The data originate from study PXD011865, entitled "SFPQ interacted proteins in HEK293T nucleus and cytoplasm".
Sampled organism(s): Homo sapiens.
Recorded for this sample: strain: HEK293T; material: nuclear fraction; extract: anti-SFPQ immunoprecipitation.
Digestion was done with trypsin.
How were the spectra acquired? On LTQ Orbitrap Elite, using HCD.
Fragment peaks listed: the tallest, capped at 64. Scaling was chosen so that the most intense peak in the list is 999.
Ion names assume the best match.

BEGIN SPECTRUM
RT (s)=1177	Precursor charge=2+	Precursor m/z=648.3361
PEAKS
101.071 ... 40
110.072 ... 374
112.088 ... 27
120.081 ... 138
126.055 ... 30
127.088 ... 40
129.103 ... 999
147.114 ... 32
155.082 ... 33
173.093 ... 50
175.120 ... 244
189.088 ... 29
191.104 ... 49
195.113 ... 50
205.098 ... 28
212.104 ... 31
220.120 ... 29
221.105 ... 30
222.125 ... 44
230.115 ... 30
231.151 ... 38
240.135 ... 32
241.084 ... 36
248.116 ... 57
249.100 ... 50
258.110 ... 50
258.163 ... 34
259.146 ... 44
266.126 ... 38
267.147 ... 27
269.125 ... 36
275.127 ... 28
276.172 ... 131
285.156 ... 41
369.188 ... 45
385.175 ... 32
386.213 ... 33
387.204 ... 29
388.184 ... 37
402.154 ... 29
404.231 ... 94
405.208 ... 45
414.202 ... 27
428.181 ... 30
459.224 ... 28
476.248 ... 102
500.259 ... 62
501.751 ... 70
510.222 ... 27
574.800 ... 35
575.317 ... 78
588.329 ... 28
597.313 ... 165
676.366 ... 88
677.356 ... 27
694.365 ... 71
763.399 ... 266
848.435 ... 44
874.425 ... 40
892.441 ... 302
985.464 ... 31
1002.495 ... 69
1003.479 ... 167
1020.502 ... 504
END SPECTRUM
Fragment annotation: 175.120 y1; 405.208 y3; 476.248 y4; 575.317 y5; 676.366 y6; 763.399 y7; 892.441 y8; 1020.502 y9; 574.800 y10²⁺; 276.172 b2; 404.231 b3; 388.184 y3-NH3; 459.224 y4-NH3; 1002.495 y9-H2O; 1003.479 y9-NH3; 501.751 y9-H2O²⁺; 258.163 b2-H2O; 259.146 b2-NH3; 387.204 b3-NH3; 155.082 AT-H2O internal; 173.093 AT internal; 189.088 ST internal; 230.115 QE-CO internal; 258.110 QE internal; 101.071 Imm-Q; 112.088 Imm-R-NH3; 120.081 Imm-F
Candidate sequences:
1. FKQESTVATER, probability 99%
Chemical formula: C55H90N16O20 | Share of listed intensity explained: 50% | Bonds covered: 9 of 10 | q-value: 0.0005 | Source protein: Pinin (PNN, Q9H307) | Residues whose order the peaks leave open: T9-E10